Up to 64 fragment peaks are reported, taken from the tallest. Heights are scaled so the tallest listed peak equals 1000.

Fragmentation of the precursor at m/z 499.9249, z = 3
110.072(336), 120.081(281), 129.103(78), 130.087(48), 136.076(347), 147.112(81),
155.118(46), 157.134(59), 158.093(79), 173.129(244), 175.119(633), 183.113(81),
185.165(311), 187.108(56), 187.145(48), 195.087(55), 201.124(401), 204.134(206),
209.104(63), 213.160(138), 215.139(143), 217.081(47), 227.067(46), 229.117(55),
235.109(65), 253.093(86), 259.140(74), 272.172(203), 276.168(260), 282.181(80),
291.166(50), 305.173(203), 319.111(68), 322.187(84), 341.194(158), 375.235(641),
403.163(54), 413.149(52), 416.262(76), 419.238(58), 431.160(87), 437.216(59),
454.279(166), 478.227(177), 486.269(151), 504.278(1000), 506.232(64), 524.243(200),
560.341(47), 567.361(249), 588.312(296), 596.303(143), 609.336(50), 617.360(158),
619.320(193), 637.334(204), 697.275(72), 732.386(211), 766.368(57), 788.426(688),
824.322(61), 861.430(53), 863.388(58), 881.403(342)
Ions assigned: H immonium at 110.072, a2 at 157.134, y1-17 at 158.093, internal SL-28 at 173.129, y1 at 175.119, internal SL-18 at 183.113, internal SL at 201.124, internal AH at 209.104, internal DL at 229.117, internal HD at 253.093, y2-17 at 259.140, y2 at 276.168, b3 at 322.187, y3 at 375.235, b4 at 437.216, y4-18 at 486.269, y4 at 504.278, b5-18 at 506.232, b5 at 524.243, a6 at 609.336, y5 at 617.360, b6-18 at 619.320, b6 at 637.334, y6 at 732.386, b7 at 766.368, y7 at 861.430, b8-18 at 863.388, b8 at 881.403
Peptide matches:
1) LAHDSLEDLEVTR | 99%
Modifications: none
Chemical formula: C63H104N18O24
Precursor mass error: +3.9 ppm
Matched intensity: 54%
Cleavages seen: 10 of 12
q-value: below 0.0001
From protein: Polyamine-transporting ATPase 13A3 (Atp13a3, Q5XF89)
Precursor neutral mass: 1496.753 Da
Order not shown by the fragments: L1-H3

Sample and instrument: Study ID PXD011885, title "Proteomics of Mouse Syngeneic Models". organism=Mus musculus. Lysis in 100 mM sodium carbonate; 20,000 g pellet as membrane fraction solubilised in RIPA; FASP digestion with trypsin/LysC; nano-LC C18 EASY-Spray column on Q Exactive, label-free (LFQ). Proteolysis was carried out with trypsin. Mass spectrometer: Q Exactive. Fragmentation method: HCD.